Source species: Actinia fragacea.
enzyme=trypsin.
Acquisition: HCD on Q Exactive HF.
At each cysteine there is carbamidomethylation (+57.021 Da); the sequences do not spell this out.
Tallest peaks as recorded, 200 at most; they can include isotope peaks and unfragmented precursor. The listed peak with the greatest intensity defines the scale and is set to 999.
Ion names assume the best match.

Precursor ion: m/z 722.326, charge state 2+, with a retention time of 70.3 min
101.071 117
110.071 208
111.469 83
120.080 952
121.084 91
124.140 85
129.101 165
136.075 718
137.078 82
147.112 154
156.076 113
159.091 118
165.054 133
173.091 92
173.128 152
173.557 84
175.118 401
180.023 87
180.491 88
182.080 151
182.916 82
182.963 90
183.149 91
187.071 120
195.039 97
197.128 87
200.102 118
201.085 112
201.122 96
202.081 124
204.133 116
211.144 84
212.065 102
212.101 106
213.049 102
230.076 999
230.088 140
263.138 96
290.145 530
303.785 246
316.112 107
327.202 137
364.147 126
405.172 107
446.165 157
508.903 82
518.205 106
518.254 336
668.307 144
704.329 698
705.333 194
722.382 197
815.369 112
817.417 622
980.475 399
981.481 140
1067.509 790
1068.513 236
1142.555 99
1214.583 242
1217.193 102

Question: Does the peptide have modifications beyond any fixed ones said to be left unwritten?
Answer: No modifications to list.

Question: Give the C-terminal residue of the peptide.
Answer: Arginine (R).

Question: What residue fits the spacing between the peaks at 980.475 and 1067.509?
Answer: Between the peaks lies a gap of 87.034, matching serine (S), for which the residue mass is 87.032.

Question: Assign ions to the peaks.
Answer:
175.12	y1
290.15	y2
405.17	y3
518.25	y4
704.33	y5
817.42	y6
980.48	y7
1067.51	y8
1214.58	y9
230.08	b2
212.07	b2-H2O
213.05	b2-NH3
446.17	b4-H2O
202.08	a2
120.08	imm F
136.08	imm Y
159.09	imm W
121.08	imm F M+1
137.08	imm Y M+1
705.33	y5 M+1
981.48	y7 M+1
1068.51	y8 M+1

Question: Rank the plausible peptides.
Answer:
1) DNFSYLWLDDR | 99%

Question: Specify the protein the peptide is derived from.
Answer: LOW QUALITY PROTEIN: dynein beta chain, ciliary-like (LOC116291215, A0A6P8HER0, Actinia tenebrosa), residues 983 to 993.